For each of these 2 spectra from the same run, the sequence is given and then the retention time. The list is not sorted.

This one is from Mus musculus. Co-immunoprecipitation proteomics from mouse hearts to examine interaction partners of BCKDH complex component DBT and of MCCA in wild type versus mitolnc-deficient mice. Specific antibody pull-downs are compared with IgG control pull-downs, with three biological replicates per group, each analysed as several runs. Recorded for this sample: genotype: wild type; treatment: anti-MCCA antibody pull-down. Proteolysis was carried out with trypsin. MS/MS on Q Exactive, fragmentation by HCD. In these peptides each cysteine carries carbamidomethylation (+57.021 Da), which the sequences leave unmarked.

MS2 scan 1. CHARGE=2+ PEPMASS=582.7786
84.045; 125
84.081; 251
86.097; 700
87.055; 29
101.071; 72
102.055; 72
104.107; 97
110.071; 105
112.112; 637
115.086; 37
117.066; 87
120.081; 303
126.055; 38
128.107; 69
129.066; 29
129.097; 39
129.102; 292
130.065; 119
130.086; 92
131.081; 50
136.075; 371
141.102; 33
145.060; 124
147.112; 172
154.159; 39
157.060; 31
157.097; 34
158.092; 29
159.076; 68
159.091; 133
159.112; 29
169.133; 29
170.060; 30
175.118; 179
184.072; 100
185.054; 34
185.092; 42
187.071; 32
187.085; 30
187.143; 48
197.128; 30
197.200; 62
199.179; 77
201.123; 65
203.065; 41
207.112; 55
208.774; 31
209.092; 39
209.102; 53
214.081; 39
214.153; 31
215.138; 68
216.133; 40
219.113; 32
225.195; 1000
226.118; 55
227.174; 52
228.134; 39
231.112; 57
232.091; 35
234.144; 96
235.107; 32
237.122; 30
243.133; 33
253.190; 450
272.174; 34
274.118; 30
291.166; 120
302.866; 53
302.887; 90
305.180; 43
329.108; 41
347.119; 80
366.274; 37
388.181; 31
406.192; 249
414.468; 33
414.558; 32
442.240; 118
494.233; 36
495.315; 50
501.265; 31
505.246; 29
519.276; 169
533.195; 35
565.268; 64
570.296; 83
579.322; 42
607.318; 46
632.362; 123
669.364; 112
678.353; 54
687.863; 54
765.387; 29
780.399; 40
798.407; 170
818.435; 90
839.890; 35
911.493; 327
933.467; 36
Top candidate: SGSDWILN[Deamidated]GSK (0.99)
Identified fragments: 147.11 [y1+ +K], 234.14 [y2+ +S], 291.17 [y3+ +G], 406.19 [y4+ +N[Deamidated]], 519.28 [y5+ +L], 632.36 [y6+ +I], 818.44 [y7+ +W], 933.47 [y8+ +D], 145.06 [b2+ +SG], 232.09 [b3+ +S], 347.12 [b4+ +D], 533.20 [b5+ +W], 129.10 [y1-H2O+], 130.09 [y1-NH3+], 216.13 [y2-H2O+], 388.18 [y4-H2O+], 501.27 [y5-H2O+], 214.08 [b3-H2O+], 329.11 [b4-H2O+], 117.07 [a2+], 84.08 [imm. K-NH3], 86.10 [imm. L/I], 159.09 [imm. W]
Recorded at 21.4 min

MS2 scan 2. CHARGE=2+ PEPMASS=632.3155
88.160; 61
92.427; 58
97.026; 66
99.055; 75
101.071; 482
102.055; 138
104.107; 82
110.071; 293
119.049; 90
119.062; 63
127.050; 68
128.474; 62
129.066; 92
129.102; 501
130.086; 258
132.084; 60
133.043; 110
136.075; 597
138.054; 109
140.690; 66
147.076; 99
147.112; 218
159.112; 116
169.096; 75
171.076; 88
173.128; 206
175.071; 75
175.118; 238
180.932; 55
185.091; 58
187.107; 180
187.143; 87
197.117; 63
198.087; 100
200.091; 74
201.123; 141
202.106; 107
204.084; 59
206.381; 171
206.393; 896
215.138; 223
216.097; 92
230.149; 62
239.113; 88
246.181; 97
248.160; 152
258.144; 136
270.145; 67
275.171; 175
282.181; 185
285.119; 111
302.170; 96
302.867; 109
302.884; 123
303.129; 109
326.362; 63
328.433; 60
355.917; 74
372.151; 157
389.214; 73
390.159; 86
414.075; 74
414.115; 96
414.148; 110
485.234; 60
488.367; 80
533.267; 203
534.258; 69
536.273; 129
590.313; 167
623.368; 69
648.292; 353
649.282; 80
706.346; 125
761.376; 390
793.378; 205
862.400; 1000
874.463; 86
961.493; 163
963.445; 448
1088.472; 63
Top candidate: SSQSLLN[Deamidated]SGNQK (0.90)
Identified fragments: 147.11 [y1+ +K], 275.17 [y2+ +Q], 389.21 [y3+ +N], 533.27 [y5+ +SG], 648.29 [y6+ +N[Deamidated]], 761.38 [y7+ +L], 874.46 [y8+ +L], 961.49 [y9+ +S], 175.07 [b2+ +SS], 303.13 [b3+ +Q], 390.16 [b4+ +S], 129.10 [y1-H2O+], 130.09 [y1-NH3+], 258.14 [y2-NH3+], 536.27 [y10-H2O++], 285.12 [b3-H2O+], 372.15 [b4-H2O+], 485.23 [b5-H2O+], 147.08 [a2+], 101.07 [imm. Q]
Recorded at 10.5 min